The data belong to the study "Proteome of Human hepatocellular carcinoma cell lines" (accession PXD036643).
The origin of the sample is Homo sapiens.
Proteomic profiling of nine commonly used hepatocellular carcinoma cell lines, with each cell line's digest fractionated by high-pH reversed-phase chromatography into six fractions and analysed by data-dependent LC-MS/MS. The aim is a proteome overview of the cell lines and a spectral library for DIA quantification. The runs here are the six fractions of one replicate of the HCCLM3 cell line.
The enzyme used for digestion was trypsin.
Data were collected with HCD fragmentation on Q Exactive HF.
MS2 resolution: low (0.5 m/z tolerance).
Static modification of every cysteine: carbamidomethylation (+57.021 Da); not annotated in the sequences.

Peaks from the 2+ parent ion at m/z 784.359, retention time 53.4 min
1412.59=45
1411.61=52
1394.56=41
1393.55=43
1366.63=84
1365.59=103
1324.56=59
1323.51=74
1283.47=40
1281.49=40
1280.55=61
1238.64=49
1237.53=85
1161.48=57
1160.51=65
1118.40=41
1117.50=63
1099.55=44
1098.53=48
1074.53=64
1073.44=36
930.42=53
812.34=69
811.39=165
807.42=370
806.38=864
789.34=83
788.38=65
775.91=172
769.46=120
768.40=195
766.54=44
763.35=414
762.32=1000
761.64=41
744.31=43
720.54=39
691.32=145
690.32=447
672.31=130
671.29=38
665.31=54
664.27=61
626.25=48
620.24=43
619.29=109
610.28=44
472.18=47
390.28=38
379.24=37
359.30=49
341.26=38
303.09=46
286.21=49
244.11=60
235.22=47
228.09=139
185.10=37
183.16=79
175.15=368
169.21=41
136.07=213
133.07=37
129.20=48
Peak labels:
mz,ion
175.15,y1 +R
303.09,y2 +Q
610.28,y5 +GSY
806.38,y7 +PV
472.18,y8^2+ +D(na)
720.54,y12^2+
129.20,b2 +GA
228.09,b3 +V
762.32,b7
1393.55,b13
286.21,y2-NH3
788.38,y7-H2O
789.34,y7-NH3
1073.44,y9-NH3
1160.51,y10-NH3
1323.51,y11-NH3
744.31,b7-H2O
930.42,a9
1074.53,a11
1237.53,a12
1365.59,a13
136.07,immonium Y
763.35,b7 isotope
807.42,y7 isotope
1161.48,y10-NH3 isotope
1324.56,y11-NH3 isotope
1394.56,b13 isotope
Rank 1: GAVYSFDPVGSYQR and a sodium ion in place of a proton (+21.982 Da), position not fixed by the fragments, probability 90%
Protein: Proteasome subunit beta type-1 (PSMB1, P20618)
Protein positions: 147-160
Neutral mass: 1566.703 Da